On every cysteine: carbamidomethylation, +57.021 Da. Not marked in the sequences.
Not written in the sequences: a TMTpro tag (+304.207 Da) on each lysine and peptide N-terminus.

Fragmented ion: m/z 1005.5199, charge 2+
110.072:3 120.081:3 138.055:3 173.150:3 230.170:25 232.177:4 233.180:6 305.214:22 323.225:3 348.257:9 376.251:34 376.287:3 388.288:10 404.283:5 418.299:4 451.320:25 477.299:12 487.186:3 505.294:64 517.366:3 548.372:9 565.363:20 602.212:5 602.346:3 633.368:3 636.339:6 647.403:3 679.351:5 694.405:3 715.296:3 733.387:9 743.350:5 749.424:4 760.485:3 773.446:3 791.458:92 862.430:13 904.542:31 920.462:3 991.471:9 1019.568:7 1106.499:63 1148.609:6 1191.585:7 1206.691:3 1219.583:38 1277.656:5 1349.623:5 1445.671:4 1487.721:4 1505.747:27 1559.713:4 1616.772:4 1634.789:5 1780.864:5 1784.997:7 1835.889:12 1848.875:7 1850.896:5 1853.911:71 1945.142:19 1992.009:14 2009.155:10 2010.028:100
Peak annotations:
ion	m/z
y1	451.320
y2	565.363
y3	694.405
y4	791.458
y5	904.542
y6	1019.568
y7	1148.609
y8	1277.656
y10	1505.747
y11	1634.789
b1	376.251
b2	505.294
b3	602.346
b4	733.387
b5	862.430
b6	991.471
b7	1106.499
b8	1219.583
b10	1445.671
b11	1559.713
y4-H2O	773.446
y11-H2O	1616.772
a1	348.257
a2	477.299
a8	1191.585
parent	2010.028
EPME internal	487.186
PMEED internal	602.212
PMEEDL internal	715.296
cleaved tag	305.214
Possible sequences:
1. AEPMEEDLPENK | near certain, 99%
Mods: only the fixed ones | Molecular formula: C74[13C]14H142N16[15N]4O30S | Precursor mass error: -1.0 ppm | Backbone bonds with an ion: 11 of 11 | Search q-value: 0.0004 | Residues whose order the peaks leave open: none

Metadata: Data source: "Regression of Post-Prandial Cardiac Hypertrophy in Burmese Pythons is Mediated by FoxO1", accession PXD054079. Sample organism: Python bivittatus. Recorded for this sample: material: heart ventricle tissue; mixed: pooled feeding timepoints (TMT multiplex). Cleavage enzyme: trypsin. The instrument used was Q Exactive HF-X. The peak lists were processed by MaxQuant, which moves fragments of known charge to their 1+ m/z.